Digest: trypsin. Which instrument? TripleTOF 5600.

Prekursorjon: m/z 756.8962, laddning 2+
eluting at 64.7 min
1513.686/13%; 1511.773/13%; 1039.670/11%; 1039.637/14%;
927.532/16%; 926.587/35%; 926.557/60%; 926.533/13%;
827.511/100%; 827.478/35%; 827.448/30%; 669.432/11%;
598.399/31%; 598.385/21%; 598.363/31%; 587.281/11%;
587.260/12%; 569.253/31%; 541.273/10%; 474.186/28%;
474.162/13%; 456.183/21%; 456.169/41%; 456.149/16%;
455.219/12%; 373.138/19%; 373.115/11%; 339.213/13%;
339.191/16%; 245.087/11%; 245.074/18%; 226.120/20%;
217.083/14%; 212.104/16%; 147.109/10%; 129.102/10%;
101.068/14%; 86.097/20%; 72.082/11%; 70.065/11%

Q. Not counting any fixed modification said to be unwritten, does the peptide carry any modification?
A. None to report.

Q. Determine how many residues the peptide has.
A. Residues: 14.

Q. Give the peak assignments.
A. 147.109 -> y(1) +K, 598.399 -> y(5), 669.432 -> y(6) +A, 827.511 -> y(8) +GT, 926.557 -> y(9) +V, 1039.637 -> y(10) +L, 245.074 -> b(2) +DE, 373.138 -> b(3) +Q, 474.186 -> b(4) +T, 587.260 -> b(5) +L, 129.102 -> y(1)-18, 456.169 -> b(4)-18, 569.253 -> b(5)-18, 217.083 -> a(2), 226.120 -> internal PQ, 70.065 -> imm P, 72.082 -> imm V, 86.097 -> imm L/I, 101.068 -> imm Q

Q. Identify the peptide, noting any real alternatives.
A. DEQTLVGTAPQILK (high)

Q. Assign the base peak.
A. The peak at m/z 827.511 belongs to y(8), i.e. the last 8 residues (GTAPQILK), charge 1+.

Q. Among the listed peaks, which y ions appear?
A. y1, y5, y6, y8, y9 and y10.

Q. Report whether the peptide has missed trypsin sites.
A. No site was missed.